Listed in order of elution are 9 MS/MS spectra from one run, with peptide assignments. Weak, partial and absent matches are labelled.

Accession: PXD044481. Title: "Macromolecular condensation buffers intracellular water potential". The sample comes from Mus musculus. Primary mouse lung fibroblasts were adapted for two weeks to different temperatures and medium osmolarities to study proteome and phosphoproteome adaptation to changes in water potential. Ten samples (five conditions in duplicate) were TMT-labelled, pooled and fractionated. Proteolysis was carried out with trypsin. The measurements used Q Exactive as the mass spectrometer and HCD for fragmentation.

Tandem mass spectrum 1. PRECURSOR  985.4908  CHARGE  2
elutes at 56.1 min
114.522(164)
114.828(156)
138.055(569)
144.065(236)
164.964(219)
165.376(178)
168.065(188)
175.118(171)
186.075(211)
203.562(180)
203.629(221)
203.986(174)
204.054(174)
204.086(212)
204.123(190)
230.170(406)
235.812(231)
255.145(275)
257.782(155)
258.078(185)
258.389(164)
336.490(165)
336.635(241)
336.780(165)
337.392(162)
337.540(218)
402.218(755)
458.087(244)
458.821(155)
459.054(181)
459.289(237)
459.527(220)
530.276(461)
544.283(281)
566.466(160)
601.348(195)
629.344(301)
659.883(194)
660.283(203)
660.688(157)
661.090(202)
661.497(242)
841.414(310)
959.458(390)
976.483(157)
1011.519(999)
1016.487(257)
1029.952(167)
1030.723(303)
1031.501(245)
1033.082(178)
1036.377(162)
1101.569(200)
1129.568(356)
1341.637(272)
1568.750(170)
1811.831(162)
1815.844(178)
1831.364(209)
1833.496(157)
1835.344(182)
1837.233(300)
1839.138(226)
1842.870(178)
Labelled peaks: y1+ +R 175.12, y5+ 544.28, y8+ +PAE 841.41, y10+ +GL 1011.52, y13+ +SQN(+0.98) 1341.64, y15+ +QV 1568.75, b2+ +(+229.16)-GD 402.22, b3+ +Q 530.28, b4+ +V 629.34, b7+ +SQN(+0.98) 959.46, b8+ +G 1016.49, b9+ +L 1129.57, y2-NH3+ 255.15, a4+ 601.35, a9+ 1101.57, parent-H2O++ 976.48, intact tag 230.17
Sequence: (+229.16)-GDQVSQN(+0.98)GLPAEQGSPR (99%)

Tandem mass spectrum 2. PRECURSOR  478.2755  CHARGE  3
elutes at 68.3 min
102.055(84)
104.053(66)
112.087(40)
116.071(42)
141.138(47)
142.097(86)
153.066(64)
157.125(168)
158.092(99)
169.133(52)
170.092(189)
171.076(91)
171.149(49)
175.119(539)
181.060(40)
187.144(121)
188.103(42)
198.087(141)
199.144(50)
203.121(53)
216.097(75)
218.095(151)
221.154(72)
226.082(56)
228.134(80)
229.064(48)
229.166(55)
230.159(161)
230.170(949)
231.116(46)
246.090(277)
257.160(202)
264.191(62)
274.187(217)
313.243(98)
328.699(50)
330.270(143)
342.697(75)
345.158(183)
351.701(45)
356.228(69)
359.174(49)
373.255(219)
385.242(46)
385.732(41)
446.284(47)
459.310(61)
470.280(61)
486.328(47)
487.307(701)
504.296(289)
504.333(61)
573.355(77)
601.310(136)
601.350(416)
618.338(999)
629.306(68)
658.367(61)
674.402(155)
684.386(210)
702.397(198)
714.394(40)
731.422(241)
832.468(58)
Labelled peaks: y1+ +R 175.12, y2+ +V 274.19, y3+ +V 373.26, y4+ +M 504.30, y5+ +N 618.34, y6+ +L 731.42, y7+ +T 832.47, b2+ +K(+229.16)E 487.31, b3+ +N 601.35, b4+ +T 702.40, b4++ 351.70, y1-NH3+ 158.09, y2-NH3+ 257.16, y3-NH3+ 356.23, y5-NH3+ 601.31, y6-NH3+ 714.39, b2-NH3+ 470.28, b4-H2O+ 684.39, b4-H2O++ 342.70, a1+ 330.27, a2+ 459.31, a3+ 573.36, a4+ 674.40, int VV-CO 171.15, int NT-CO 188.10, int NT-H2O 198.09, int VV 199.14, int MV-CO 203.12, int NT 216.10, int NM-CO 218.10, int LN 228.13, int MV 231.12, int NM 246.09, int NMV 345.16, int LNM 359.17, imm E 102.06, imm M 104.05, imm R-NH3 112.09, intact tag 230.17
Sequence: K(+229.16)ENTLNMVVR (90%); else (+229.16)-KENTLNMVVR (5%)

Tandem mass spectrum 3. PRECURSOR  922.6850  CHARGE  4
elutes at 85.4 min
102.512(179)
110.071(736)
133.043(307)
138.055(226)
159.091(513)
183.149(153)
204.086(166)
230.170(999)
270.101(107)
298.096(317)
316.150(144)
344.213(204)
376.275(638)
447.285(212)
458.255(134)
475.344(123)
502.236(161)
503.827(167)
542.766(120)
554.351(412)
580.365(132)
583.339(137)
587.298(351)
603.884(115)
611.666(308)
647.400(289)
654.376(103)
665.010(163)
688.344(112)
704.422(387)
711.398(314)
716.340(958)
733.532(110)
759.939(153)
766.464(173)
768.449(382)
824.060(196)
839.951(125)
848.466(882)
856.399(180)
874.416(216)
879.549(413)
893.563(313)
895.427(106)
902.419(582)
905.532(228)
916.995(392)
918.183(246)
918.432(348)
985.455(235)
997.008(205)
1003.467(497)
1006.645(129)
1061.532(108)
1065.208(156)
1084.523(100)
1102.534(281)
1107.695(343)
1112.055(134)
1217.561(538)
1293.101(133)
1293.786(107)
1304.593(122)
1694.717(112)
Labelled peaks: y1+ +K(+229.16) 376.28, y2+ +K(+229.16) 733.53, y3+ +C(+57.02) 893.56, y3++ 447.29, y4+ +I 1006.65, y4++ 503.83, y5+ +T 1107.70, y5++ 554.35, y6++ +V 603.88, y7+ +S 1293.79, y7++ 647.40, y8++ +N 704.42, y9++ +Q 768.45, y10++ +C(+57.02) 848.47, y11++ +H 917.00, y11+++ 611.67, y12++ +C(+57.02) 997.01, y12+++ 665.01, y13++ +E 1061.53, y14++ +T 1112.06, y16+++ +SC(+57.02) 824.06, y17++ +D 1293.10, y18+++ +V 895.43, b1+ +(+229.16)-N 344.21, b2+ +N 458.26, b3+ +E 587.30, b4+ +E 716.34, b5+ +W 902.42, b6+ +T 1003.47, b7+ +V 1102.53, b8+ +D 1217.56, b9+ +S 1304.59, b12+ +C(+57.02)TE 1694.72, y9-NH3++ 759.94, y10-NH3++ 839.95, b6-H2O+ 985.46, b7-H2O+ 1084.52, a4+ 688.34, parent-NH3++++ 918.18, int C(+57.02)H-CO 270.10, int C(+57.02)H 298.10, int TVD 316.15, imm H 110.07, imm C(cam) 133.04, imm W 159.09, intact tag 230.17, parent-NH3++++ 13C 918.43
Sequence: (+229.16)-NNEEWTVDSC(+57.02)TEC(+57.02)HC(+57.02)QNSVTIC(+57.02)K(+229.16)K(+229.16) via the M+1 peak (99%)

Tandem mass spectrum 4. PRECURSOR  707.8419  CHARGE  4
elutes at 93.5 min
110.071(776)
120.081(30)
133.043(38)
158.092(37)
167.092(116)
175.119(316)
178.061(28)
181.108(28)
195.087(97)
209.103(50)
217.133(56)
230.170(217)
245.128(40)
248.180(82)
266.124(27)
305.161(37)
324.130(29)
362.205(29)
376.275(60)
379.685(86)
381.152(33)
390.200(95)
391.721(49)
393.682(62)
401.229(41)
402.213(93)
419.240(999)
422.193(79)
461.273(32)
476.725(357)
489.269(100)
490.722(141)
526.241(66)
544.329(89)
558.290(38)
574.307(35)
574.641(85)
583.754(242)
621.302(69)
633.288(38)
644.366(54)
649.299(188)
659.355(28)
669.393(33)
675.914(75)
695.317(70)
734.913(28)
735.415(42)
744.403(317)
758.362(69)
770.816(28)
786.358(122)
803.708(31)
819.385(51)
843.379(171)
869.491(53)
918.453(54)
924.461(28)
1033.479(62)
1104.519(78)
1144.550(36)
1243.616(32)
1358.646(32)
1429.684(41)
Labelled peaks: y1+ +R 175.12, y3+ +PF 419.24, y6+ +PLD 744.40, y9++ +AK(+229.16)D 644.37, y14++ 924.46, b1+ +(+229.16)-C(+57.02) 390.20, b2+ +V 489.27, b3+ +C(+57.02) 649.30, b4+ +H 786.36, b4++ 393.68, b5+ +G 843.38, b5++ 422.19, b6++ +H 490.72, b7++ +A 526.24, b8++ +D 583.75, b9++ +V 633.29, b11++ +C(+57.02)D 770.82, b14+++ +AK(+229.16)D 695.32, b17+++ +PLD 803.71, y1-NH3+ 158.09, y2-NH3+ 305.16, y3-H2O+ 401.23, y3-NH3+ 402.21, a1+ 362.21, a2+ 461.27, a3+ 621.30, a4+ 758.36, int HG-CO 167.09, int HA-CO 181.11, int HG 195.09, int HA 209.10, int PF-CO 217.13, int PF 245.13, int GHA 266.12, int HAD 324.13, int GHAD 381.15, int DAK(+229.16) 544.33, int DAK(+229.16)D 659.36, imm H 110.07, imm F 120.08, imm C(cam) 133.04, intact tag 230.17
Sequence: (+229.16)-C(+57.02)VC(+57.02)HGHADVC(+57.02)DAK(+229.16)DPLDPFR via the M+1 peak (99%)

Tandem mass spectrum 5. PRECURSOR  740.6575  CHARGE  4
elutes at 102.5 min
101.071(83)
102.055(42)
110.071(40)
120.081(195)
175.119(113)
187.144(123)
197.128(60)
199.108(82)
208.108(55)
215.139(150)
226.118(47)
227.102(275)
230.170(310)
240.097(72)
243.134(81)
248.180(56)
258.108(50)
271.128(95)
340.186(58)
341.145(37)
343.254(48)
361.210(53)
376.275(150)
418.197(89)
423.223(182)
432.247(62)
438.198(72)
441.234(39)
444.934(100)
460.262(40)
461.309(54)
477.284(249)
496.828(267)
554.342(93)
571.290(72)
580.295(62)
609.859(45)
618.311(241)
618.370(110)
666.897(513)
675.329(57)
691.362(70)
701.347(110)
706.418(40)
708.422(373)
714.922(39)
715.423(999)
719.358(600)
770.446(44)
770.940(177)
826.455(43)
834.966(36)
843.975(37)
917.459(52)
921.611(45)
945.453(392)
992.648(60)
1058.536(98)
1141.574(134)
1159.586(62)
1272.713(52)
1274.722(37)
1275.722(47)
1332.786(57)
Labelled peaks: y1+ +K(+229.16) 376.28, y4+ +STK(+229.16) 921.61, y4++ 461.31, y5+ +A 992.65, y5++ 496.83, y6++ +D 554.34, y7++ +Q 618.37, y8+ +P 1332.79, y8++ 666.90, y8+++ 444.93, y9++ +P 715.42, y9+++ 477.28, y11++ +EQ 843.98, b1+ +(+229.16)-M 361.21, b2+ +A 432.25, b4+ +GE 618.31, b5+ +T 719.36, b7+ +PE 945.45, b8+ +L 1058.54, b9+ +T 1159.59, y7-NH3++ 609.86, y9-H2O++ 706.42, y10-H2O++ 770.45, y10-NH3++ 770.94, y11-H2O++ 834.97, b5-H2O+ 701.35, b9-H2O+ 1141.57, a5+ 691.36, a7+ 917.46, int LT-CO 187.14, int LT-H2O 197.13, int TP 199.11, int LT 215.14, int QP 226.12, int PE 227.10, int EQ-H2O 240.10, int EL 243.13, int EQ 258.11, int PEL 340.19, int PQD 341.15, int PPQD 438.20, int TPEL 441.23, imm Q 101.07, imm E 102.06, intact tag 230.17
Sequence: (+229.16)-MAGETPELTLEQPPQDASTK(+229.16)K(+229.16) via the M+1 peak (99%)

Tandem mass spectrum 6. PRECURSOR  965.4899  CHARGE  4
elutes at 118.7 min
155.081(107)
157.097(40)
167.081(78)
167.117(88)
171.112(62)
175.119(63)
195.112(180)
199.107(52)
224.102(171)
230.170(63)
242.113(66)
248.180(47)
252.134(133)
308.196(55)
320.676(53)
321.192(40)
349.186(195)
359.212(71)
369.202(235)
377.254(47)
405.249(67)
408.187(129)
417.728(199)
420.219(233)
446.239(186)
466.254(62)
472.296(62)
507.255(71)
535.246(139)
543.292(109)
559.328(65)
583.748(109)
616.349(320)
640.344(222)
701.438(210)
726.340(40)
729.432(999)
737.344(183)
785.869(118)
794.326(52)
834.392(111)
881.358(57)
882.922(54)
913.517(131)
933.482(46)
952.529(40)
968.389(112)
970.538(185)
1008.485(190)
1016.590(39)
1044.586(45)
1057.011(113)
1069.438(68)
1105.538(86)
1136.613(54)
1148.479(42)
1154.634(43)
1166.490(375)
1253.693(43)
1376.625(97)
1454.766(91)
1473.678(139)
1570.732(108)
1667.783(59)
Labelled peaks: y1+ +R 175.12, y4+ +SAS 420.22, y5+ +D 535.25, y8+ +GSD 794.33, y9+ +S 881.36, y10+ +S 968.39, y11+ +T 1069.44, y12+ +P 1166.49, y12++ 583.75, y14+ +PI 1376.63, y15+ +P 1473.68, y15++ 737.34, y16+ +P 1570.73, y16++ 785.87, y17+ +P 1667.78, y17++ 834.39, y18++ +P 882.92, y21++ +PPG 1008.49, y22++ +P 1057.01, y23++ +P 1105.54, b1+ +(+229.16)-E 359.21, b2+ +L 472.30, b3+ +S 559.33, b4+ +G 616.35, b5+ +L 729.43, b7+ +PS 913.52, b8+ +G 970.54, b10+ +PS 1154.63, b11+ +V 1253.69, b14+ +GSG 1454.77, y12-H2O+ 1148.48, b8-H2O+ 952.53, b10-H2O+ 1136.61, a5+ 701.44, int GP 155.08, int VG 157.10, int PP-CO 167.12, int GL 171.11, int PP 195.11, int PT 199.11, int PSG-H2O 224.10, int PSG 242.11, int GPP 252.13, int PPI 308.20, int GPPP 349.19, int PPPI 405.25, int PPPPG 446.24, int PPPPPG 543.29, intact tag 230.17
Sequence: (+229.16)-ELSGLPSGPSVGSGPPPPPPGPPPPPIPTSSGSDDSASR via the M+1 peak (99%)

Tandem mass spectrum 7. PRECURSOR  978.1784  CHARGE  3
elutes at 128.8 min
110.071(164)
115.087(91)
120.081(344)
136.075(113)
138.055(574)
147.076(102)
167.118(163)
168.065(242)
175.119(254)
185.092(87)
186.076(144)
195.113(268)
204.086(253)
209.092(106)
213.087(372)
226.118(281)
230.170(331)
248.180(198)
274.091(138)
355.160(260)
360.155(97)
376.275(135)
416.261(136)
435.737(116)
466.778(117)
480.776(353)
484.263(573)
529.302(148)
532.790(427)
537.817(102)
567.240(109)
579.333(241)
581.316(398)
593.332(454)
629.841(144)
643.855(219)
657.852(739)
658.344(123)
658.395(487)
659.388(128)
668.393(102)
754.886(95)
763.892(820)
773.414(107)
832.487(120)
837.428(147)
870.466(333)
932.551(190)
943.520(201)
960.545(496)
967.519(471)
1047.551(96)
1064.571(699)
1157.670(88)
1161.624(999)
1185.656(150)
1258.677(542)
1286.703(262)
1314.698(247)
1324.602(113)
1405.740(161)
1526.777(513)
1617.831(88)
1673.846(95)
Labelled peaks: y1+ +R 175.12, y3+ +QL 416.26, y6+ +DLE 773.41, y7+ +P 870.47, y7++ 435.74, y8+ +P 967.52, y8++ 484.26, y9+ +P 1064.57, y9++ 532.79, y10+ +P 1161.62, y10++ 581.32, y11+ +P 1258.68, y11++ 629.84, y12+ +F 1405.74, y14+ +PD 1617.83, b5+ 832.49, b6+ +Q 960.55, b6++ 480.78, b7++ +P 529.30, b8+ +Q 1185.66, b8++ 593.33, b9+ +E 1314.70, b9++ 657.85, b11+ +PD 1526.78, b11++ 763.89, b12+ +F 1673.85, b12++ 837.43, y9-NH3+ 1047.55, b4-NH3+ 668.39, b6-NH3+ 943.52, b11-H2O++ 754.89, a6+ 932.55, a9+ 1286.70, int PP-CO 167.12, int PD-CO 185.09, int PP 195.11, int PD 213.09, int QP 226.12, int PQE 355.16, int PDF 360.16, int PQEPD 567.24, imm F 120.08, intact tag 230.17
Sequence: (+229.16)-VREAFQPQEPDFPPPPPDLEQLR via the M+1 peak (99%)

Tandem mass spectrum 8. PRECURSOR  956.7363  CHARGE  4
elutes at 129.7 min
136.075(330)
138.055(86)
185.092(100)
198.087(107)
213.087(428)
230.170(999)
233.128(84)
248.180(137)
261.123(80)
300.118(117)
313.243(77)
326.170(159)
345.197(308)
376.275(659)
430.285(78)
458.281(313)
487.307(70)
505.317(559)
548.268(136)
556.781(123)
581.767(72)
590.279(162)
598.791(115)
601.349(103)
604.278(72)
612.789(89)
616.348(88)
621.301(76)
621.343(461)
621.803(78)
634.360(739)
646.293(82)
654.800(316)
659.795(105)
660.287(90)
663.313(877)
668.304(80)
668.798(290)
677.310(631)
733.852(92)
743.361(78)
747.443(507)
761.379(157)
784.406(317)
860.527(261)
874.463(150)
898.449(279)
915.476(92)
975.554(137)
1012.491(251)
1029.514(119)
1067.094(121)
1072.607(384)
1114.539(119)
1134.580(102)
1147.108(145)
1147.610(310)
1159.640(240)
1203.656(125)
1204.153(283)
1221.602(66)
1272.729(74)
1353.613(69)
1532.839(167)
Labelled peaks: y1+ +K(+229.16) 376.28, y2+ +E 505.32, y3+ +E 634.36, y4+ +L 747.44, y5+ +I 860.53, y6+ +D 975.55, y7+ +P 1072.61, y8+ +S 1159.64, y9+ +L 1272.73, y11+ +PY 1532.84, y15++ 1067.09, y16++ +C(+57.02) 1147.11, y17++ +I 1203.66, b1+ +(+229.16)-D 345.20, b2+ +I 458.28, b3+ +Y 621.34, b4+ +Y 784.41, b5+ +N 898.45, b6+ +N 1012.49, y2-H2O+ 487.31, y3-H2O+ 616.35, b9-CH4SO+ 1353.61, a2+ 430.29, int SP 185.09, int PD 213.09, int PY-CO 233.13, int PY 261.12, int SPD 300.12, int PDI 326.17, int GGEK(+229.16) 601.35, imm Y 136.08, intact tag 230.17, y16++ 13C 1147.61, y17++ 13C 1204.15
Sequence: (+229.16)-DIYYNNM(+15.99)EEIC(+57.02)GGEK(+229.16)PYLSPDILEEK(+229.16) via the M+1 peak (99%)

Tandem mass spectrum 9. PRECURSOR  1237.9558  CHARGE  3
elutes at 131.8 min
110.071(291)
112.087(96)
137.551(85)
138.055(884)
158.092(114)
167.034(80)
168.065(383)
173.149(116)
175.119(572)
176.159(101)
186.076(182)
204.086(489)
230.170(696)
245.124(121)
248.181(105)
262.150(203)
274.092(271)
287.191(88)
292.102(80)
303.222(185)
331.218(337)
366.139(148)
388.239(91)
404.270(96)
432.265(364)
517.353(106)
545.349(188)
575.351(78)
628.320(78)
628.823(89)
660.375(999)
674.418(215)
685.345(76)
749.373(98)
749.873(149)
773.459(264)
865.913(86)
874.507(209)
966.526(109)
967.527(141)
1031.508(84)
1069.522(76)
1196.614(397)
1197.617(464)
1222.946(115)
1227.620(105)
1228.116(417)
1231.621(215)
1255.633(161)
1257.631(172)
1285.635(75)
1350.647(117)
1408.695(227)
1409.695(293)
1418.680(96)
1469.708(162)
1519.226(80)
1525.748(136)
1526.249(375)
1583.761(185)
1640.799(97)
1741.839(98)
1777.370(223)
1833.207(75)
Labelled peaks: y1+ +R 175.12, y2+ +S 262.15, y5+ +SLI 575.35, y6+ +V 674.42, y8+ +YE 966.53, y10+ +TE 1196.61, y12+ +PD 1408.70, y21++ 1228.12, y24++ +HED 1418.68, y26++ +LT 1525.75, b1+ +(+229.16)-T 331.22, b2+ +T 432.27, b3+ +I 545.35, b4+ +D 660.38, b5+ +L 773.46, b6+ +T 874.51, b9+ +HED 1255.63, b9++ 628.32, b10++ +N 685.35, b11++ +Q 749.37, y1-NH3+ 158.09, y2-NH3+ 245.12, b13-NH3++ 865.91, a1+ 303.22, a2+ 404.27, a3+ 517.35, imm H 110.07, imm R-NH3 112.09, intact tag 230.17, b9++ 13C 628.82, b11++ 13C 749.87, y8+ 13C 967.53, y10+ 13C 1197.62, y12+ 13C 1409.70, y26++ 13C 1526.25
Sequence: (+229.16)-TTIDLTHEDNQYSIGN(+0.98)LRPDTEYEVSLISR via the M+2 peak (50%); else (+229.16)-TTIDLTHEDNQ(+0.98)YSIGNLRPDTEYEVSLISR via the M+2 peak (25%); else (+229.16)-TTIDLTHEDNQYSIGNLRPDTEYEVSLISR via the M+3 peak (10%); else (+229.16)-TTIDLTHEDN(+0.98)QYSIGNLRPDTEYEVSLISR via the M+2 peak (5%)